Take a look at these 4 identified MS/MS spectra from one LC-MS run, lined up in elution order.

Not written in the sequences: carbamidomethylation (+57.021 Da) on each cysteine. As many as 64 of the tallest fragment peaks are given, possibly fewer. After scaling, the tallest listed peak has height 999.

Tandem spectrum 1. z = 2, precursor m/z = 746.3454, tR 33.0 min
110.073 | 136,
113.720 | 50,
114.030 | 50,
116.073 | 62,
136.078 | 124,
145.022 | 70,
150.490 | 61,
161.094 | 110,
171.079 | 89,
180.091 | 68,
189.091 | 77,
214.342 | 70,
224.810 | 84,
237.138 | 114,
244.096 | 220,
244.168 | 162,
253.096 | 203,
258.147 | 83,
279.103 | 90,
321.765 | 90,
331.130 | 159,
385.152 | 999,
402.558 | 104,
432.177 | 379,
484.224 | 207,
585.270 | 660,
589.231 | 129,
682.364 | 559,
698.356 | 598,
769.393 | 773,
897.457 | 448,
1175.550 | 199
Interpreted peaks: 385.152 = y3; 484.224 = y4; 585.270 = y5; 698.356 = y6; 769.393 = y7; 897.457 = y8; 1175.550 = y10; 189.091 = b2; 432.177 = b4; 171.079 = b2-H2O; 161.094 = a2; 237.138 = int. VH; 244.096 = int. QD; 253.096 = int. HD; 279.103 = int. DY; 331.130 = int. SQD; 110.073 = Imm-H; 136.078 = Imm-Y
Candidates, best first: {"TSQDYQALTVHDN": "high"}
Elemental formula: C62H94N18O25
Order not fixed by the main ion series: T1-S2, H11-N13

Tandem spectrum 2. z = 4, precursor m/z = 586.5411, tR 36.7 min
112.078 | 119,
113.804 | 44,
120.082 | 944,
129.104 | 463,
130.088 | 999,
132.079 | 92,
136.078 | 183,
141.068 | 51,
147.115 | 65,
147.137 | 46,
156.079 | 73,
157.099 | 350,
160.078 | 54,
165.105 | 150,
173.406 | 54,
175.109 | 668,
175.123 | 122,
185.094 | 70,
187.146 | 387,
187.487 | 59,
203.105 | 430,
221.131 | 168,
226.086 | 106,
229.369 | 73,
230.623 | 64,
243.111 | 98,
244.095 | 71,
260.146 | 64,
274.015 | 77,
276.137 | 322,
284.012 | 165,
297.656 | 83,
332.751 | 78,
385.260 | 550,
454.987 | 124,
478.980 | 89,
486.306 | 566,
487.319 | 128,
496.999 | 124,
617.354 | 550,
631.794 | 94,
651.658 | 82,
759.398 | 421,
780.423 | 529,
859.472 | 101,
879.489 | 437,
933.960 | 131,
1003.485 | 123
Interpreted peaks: 175.123 = y1; 385.260 = y3; 486.306 = y4; 617.354 = y5; 780.423 = y6; 879.489 = y7; 203.105 = b2; 185.094 = b2-H2O; 175.109 = a2; 226.086 = int. NE-H2O; 243.111 = int. QN; 244.095 = int. NE; 276.137 = int. FQ; 120.082 = Imm-F; 136.078 = Imm-Y
Candidates, best first: {"TTFQNEDEKNKEVYMTPLR": "fairly high"}
Elemental formula: C101H159N27O35S
Order not fixed by the main ion series: F3-E12, P17-L18

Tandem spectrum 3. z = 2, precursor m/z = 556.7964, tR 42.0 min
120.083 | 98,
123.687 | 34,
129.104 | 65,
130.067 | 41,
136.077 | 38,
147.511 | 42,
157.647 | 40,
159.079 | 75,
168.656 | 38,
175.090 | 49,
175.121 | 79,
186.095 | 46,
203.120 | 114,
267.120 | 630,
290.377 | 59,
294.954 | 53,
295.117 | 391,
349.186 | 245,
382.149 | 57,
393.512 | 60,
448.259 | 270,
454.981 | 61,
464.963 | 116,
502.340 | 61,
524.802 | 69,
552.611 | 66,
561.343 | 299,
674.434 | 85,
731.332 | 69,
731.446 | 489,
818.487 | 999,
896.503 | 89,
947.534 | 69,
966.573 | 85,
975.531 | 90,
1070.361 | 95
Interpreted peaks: 175.121 = y1; 349.186 = y3; 448.259 = y4; 561.343 = y5; 674.434 = y6; 731.446 = y7; 818.487 = y8; 295.117 = b2; 382.149 = b3; 947.534 = y9-H2O; 267.120 = a2; 524.802 = p-CH4SO(2+); 120.083 = Imm-F
Candidates, best first: {"M(+15.99)FSGLLVSSR": "high"}
Elemental formula: C48H81N13O15S
Order not fixed by the main ion series: M1-F2

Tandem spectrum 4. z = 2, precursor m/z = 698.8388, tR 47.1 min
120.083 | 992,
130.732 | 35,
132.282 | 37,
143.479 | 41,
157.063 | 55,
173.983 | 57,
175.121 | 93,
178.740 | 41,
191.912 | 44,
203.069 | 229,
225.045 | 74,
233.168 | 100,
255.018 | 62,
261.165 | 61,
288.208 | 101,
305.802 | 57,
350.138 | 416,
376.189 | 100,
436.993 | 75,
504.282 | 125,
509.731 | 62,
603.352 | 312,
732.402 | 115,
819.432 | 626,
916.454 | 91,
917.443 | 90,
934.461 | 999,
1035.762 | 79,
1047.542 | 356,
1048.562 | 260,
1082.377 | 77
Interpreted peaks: 175.121 = y1; 288.208 = y2; 504.282 = y4; 603.352 = y5; 732.402 = y6; 819.432 = y7; 934.461 = y8; 1047.542 = y9; 203.069 = b2; 350.138 = b3; 916.454 = y8-H2O; 917.443 = y8-NH3; 233.168 = int. FL-CO; 261.165 = int. FL; 120.083 = Imm-F
Candidates, best first: {"SDFLDSEVSELR": "high"}
Elemental formula: C59H93N15O24
Order not fixed by the main ion series: S1-D2, S9-E10

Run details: The specimen is from Homo sapiens. Method used for fragmentation: HCD.